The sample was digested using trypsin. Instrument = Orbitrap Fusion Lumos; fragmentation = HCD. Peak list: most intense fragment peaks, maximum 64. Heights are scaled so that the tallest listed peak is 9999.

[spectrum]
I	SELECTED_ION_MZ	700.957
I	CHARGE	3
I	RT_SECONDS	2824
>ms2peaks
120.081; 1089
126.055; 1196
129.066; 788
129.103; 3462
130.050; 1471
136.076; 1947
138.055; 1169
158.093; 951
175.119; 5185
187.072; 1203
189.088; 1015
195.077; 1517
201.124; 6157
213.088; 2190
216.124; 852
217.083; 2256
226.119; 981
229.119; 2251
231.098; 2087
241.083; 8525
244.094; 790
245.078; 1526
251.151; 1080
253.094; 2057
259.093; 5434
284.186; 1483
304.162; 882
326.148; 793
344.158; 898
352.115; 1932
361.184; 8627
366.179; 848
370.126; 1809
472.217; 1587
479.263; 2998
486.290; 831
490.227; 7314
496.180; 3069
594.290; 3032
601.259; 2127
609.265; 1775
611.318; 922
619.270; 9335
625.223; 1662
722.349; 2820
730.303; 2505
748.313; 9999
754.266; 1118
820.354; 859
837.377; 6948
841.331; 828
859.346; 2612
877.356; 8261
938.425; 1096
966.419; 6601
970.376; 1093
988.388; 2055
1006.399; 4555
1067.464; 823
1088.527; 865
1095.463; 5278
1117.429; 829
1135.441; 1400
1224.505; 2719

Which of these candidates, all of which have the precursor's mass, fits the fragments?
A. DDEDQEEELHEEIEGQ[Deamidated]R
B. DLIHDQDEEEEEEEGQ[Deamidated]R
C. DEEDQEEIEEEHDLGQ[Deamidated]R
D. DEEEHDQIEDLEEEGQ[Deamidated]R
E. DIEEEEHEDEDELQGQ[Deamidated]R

B

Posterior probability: 98%
Explained peaks: 748.313 = y(6)+ | 619.270 = y(5)+ | 361.184 = y(3)+ | 241.083 = internal EE-H2O | 877.356 = y(7)+ | 490.227 = y(4)+ | 837.377 = b(7)+ | 966.419 = b(8)+ | 201.124 = a(2)+ | 259.093 = internal EE | 1095.463 = b(9)+ | 175.119 = y(1)+ | 1006.399 = y(8)+ | 496.180 = internal HDQD | 594.290 = b(5)+ | 479.263 = b(4)+ | 722.349 = b(6)+ | 1224.505 = b(10)+ | 859.346 = y(7)-H2O+ | 730.303 = y(6)-H2O+ | 217.083 = internal DE-CO | 229.119 = b(2)+ | 601.259 = y(5)-H2O+ | 231.098 = internal EE-CO | 253.094 = internal HD | 988.388 = y(8)-H2O+ | 472.217 = y(4)-H2O+ | 245.078 = internal DE | 1135.441 = y(9)+ | 187.072 = internal EG | 938.425 = a(8)+ | 251.151 = internal IH | 158.093 = y(1)-NH3+ | 344.158 = y(3)-NH3+ | 304.162 = y(2)+ | 820.354 = b(7)-NH3+ | 366.179 = internal IHD | 1117.429 = y(9)-H2O+ | 1067.464 = a(9)+ | 244.094 = internal DQ